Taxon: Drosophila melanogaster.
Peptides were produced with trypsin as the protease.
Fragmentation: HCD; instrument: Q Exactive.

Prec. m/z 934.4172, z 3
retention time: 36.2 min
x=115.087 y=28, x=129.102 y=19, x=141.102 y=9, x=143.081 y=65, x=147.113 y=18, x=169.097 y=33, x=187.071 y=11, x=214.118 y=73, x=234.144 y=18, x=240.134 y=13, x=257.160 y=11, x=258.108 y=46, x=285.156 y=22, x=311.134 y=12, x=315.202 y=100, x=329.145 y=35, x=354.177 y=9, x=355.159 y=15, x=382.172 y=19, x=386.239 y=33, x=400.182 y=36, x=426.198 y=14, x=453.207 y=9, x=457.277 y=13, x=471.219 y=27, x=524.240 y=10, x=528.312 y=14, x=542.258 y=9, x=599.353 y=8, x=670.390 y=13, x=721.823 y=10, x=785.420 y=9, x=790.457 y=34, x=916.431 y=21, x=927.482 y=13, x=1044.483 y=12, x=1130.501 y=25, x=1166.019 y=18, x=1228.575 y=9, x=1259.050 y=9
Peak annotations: 147.113 [y1 +K]; 315.202 [y3 +PA]; 386.239 [y4 +A]; 457.277 [y5 +A]; 528.312 [y6 +A]; 599.353 [y7 +A]; 670.390 [y8 +A]; 785.420 [y9 +D]; 927.482 [y11 +AA]; 1228.575 [y14 +GED]; 1044.483 [y23++]; 1130.501 [y25++ +GD]; 1166.019 [y26++ +A]; 1259.050 [y28++ +DA]; 143.081 [b2 +AA]; 214.118 [b3 +A]; 285.156 [b4 +A]; 400.182 [b5 +D]; 471.219 [b6 +A]; 542.258 [b7 +A]; 129.102 [y1-H2O]; 382.172 [b5-H2O]; 453.207 [b6-H2O]; 524.240 [b7-H2O]; 115.087 [a2]; 257.160 [a4]; 141.102 [internal-AP-CO]; 169.097 [internal-AP]; 187.071 [internal-AD]; 240.134 [internal-AAP]; 258.108 [internal-AAD]; 329.145 [internal-AAAD]
Suggested sequence: AAAADAAGDAADNGTSKDGEDAADAAAAAPAK (confidence 99%)
PTMs: none
Error: -3.1 ppm
Bond coverage: 17 of 31
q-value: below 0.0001
Organism: Drosophila melanogaster
Neutral mass: 2800.230 Da